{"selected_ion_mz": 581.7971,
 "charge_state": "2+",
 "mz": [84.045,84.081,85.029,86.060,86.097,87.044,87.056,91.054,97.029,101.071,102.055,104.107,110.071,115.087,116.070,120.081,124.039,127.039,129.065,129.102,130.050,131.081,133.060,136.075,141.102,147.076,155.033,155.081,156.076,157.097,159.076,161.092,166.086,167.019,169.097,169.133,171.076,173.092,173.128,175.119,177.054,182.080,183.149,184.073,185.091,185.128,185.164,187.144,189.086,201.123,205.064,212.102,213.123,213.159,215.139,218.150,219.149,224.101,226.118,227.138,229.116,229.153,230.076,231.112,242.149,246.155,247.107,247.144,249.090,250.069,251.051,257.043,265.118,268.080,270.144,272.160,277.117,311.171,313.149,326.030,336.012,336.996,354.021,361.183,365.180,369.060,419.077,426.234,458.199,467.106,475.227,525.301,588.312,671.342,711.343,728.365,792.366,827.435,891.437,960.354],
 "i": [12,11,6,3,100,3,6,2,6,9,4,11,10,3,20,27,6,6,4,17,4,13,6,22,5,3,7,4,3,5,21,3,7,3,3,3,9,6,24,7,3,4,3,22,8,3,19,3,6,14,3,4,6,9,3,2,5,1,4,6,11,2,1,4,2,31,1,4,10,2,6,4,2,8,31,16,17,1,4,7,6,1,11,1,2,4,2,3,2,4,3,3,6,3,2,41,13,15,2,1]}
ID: SALVGM[Oxidation]LNDAR (almost certain)
Molecular formula: C47H83N15O17S
Monoisotopic mass: 1161.5812 Da
Precursor mass error: -1.3 ppm
Intensity explained: 33%
Cleavages seen: 8 of 10
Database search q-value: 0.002
Specificity: one end was not made by the enzyme
Order not fixed by the main ion series: S1-A2, G5-M6
Peaks accounted for: {"y1": 175.119, "y2": 246.155, "y3": 361.183, "y4": 475.227, "y5": 588.312, "y7": 792.366, "y8": 891.437, "b2": 159.076, "b3": 272.160, "y4-NH3": 458.199, "y7-CH4SO": 728.365, "y8-CH4SO": 827.435, "a2": 131.081, "imm L/I": 86.097, "imm N": 87.056}

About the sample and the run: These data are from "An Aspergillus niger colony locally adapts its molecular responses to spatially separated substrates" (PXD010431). Sample organism: Aspergillus niger. The study asks whether a single Aspergillus niger colony adapts its molecular responses locally when different parts of it grow on spatially separated carbon substrates (glucose, wheat bran, sugar beet pulp). Colony sections were profiled by transcriptomics, proteomics and metabolomics; this dataset holds a proteomics run. The sample: extract: tryptic peptides. Protease: trypsin. These spectra were measured on Q Exactive.